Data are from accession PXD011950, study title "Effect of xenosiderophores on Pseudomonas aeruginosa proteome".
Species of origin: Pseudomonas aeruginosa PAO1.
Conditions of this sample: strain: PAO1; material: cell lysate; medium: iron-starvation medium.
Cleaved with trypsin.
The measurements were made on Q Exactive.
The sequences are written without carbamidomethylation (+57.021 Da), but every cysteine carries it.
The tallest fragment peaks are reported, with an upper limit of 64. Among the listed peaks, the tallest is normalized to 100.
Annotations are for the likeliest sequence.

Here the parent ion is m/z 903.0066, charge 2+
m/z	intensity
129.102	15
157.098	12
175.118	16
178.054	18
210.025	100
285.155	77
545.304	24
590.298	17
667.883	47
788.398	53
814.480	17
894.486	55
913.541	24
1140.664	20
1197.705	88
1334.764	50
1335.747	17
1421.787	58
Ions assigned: 175.118: y1 +R, 814.480: y7, 913.541: y8 +V, 1140.664: y10 +NL, 1197.705: y11 +G, 1334.764: y12 +H, 667.883: y12++, 1421.787: y13 +S, 157.098: b2 +GV, 285.155: b3 +Q, 590.298: b6-H2O, 129.102: a2, 894.486: parent-NH3++
Best match: GVQVSHGNLVANEVLIR, 99%
Calculated mass: 1803.9955 Da | Error: +1.7 ppm | Bond coverage: 9 of 16 | Protein match: PvdL (pvdL, Q9I157) | Protein positions: 184-200 | Organism: Pseudomonas aeruginosa | Order not fixed by the main ion series: G1-V2, N8-L9, A11-I16